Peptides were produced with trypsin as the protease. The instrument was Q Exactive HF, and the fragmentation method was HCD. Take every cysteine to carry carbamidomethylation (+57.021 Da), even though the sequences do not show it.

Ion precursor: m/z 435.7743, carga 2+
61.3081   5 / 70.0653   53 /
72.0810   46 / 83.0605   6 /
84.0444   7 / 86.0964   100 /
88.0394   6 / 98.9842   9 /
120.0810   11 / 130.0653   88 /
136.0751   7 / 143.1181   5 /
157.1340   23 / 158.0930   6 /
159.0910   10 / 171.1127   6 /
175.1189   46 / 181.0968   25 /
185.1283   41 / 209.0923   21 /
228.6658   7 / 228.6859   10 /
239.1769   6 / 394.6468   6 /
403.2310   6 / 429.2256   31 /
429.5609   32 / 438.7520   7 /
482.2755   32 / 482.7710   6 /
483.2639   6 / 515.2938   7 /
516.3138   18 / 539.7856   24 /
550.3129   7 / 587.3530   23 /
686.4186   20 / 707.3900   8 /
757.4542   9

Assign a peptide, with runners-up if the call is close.
LAVAILDR (almost certain)

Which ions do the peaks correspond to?
72.08 [V immonium]; 86.10 [L/I immonium]; 88.04 [D immonium]; 143.12 [int. AV-CO]; 157.13 [a2]; 158.09 [y1-NH3]; 171.11 [int. AV]; 175.12 [y1]; 185.13 [b2]; 403.23 [y3]; 516.31 [y4]; 587.35 [y5]; 686.42 [y6]; 757.45 [y7]

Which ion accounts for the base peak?
It is L/I immonium at m/z 86.0964: the immonium ion of leucine or isoleucine.

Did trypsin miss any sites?
No missed cleavages.

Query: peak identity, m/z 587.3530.
You are looking at y5 at m/z 587.3530, which corresponds to the last 5 residues (AILDR), charge 1+.

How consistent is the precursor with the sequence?
Using the theoretical m/z of 435.7740, one obtains an error of +0.7 ppm.